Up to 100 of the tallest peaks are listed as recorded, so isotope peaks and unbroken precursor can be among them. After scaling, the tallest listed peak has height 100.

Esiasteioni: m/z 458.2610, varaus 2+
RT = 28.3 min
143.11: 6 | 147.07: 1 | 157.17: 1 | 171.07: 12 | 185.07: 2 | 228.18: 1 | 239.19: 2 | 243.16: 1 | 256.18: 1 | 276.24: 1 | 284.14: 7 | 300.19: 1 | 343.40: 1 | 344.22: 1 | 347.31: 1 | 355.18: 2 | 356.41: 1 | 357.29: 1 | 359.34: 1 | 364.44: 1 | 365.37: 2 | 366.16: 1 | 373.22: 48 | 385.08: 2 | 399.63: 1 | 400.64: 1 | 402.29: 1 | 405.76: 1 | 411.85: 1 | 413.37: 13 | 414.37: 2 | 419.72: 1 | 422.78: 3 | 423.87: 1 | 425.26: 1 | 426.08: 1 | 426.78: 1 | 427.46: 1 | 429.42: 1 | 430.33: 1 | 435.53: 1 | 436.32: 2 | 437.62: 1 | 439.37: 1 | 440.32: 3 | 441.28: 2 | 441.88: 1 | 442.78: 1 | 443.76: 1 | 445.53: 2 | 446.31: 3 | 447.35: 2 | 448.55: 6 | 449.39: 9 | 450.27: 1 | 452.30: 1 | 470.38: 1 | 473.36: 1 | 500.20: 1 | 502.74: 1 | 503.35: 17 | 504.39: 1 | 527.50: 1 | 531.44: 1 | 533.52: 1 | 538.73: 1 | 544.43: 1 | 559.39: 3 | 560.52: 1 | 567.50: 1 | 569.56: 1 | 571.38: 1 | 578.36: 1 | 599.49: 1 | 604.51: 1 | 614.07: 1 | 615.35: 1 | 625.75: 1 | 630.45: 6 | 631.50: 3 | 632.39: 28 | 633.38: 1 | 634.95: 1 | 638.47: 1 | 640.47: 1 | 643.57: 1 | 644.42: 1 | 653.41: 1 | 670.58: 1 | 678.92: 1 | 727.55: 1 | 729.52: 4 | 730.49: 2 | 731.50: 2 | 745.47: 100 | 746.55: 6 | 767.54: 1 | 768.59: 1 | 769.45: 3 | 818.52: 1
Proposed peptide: AVIEGGLEK 0.99
Mods: none | Molecular formula: C40H70N10O14 | Calculated monoisotopic mass: 914.5073 Da | Intensity explained: 74% | Measured neutral mass: 914.507 Da
Assignments:
143.11 → a2
171.07 → b2
284.14 → b3
373.22 → y7(2+)
413.37 → b4
414.37 → b4 iso1
422.78 → y8(2+)
446.31 → y4
449.39 → prec-H2O(2+)
503.35 → y5
504.39 → y5 iso1
632.39 → y6
633.38 → y6 iso1
745.47 → y7
746.55 → y7 iso1
769.45 → b8

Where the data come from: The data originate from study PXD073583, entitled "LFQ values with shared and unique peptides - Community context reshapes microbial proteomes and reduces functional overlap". Sample conditions: medium: YCFA medium. Peptides were produced with trypsin as the protease. Fragmentation: CID. Expect fragment mass errors of up to 0.5 m/z.